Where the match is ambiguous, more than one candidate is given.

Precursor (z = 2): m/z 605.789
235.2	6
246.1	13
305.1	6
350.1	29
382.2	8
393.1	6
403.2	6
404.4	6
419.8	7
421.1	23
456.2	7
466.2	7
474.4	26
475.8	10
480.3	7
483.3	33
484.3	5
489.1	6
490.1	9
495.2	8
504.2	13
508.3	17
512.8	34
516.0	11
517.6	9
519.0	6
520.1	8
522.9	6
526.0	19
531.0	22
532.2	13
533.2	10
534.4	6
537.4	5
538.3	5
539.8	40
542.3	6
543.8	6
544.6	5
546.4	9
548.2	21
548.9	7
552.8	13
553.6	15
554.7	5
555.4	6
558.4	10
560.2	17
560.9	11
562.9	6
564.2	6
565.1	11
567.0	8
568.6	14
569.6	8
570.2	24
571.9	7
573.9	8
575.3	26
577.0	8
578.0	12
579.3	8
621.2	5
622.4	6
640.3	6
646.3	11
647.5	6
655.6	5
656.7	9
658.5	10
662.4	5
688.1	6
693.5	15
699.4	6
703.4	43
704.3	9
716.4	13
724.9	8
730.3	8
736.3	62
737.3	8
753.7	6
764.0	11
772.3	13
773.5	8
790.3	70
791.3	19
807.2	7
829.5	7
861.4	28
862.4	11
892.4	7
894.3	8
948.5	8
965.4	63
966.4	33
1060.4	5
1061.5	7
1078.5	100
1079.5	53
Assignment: DAYASGNKSAIN (0.99)
Formula: C50H79N15O20
Calculated mass: 1209.5626 Da
Explained intensity: 50%
Cleavages seen: 9 of 11
Ion assignments: y2 (246.1), y6 (646.3), y7 (703.4), y8 (790.3), y9 (861.4), y10²⁺ (512.8), b3 (350.1), b4 (421.1), b5 (508.3), b6 (565.1), b8 (807.2), b9 (894.3), b10 (965.4), b10²⁺ (483.3), b11 (1078.5), b11²⁺ (539.8), y8-H2O (772.3), b4-H2O (403.2), b5-H2O (490.1), b11-H2O (1060.4), b11-NH3 (1061.5), a4 (393.1), y6 isotope (647.5), y7 isotope (704.3), y8-H2O isotope (773.5), y8 isotope (791.3), y9 isotope (862.4), b10 isotope (966.4), b11 isotope (1079.5)

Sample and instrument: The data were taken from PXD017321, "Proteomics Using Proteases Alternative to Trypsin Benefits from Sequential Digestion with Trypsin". The origin of the sample is Schizosaccharomyces pombe OY26. Sample details: strain: oy26; material: whole cell lysate; extract: in-gel digest with AspN. For digestion, Asp-N was used. Instrument and fragmentation method: LTQ Orbitrap Elite, CID. Fragments were measured at unit resolution, so match them within 0.5 m/z.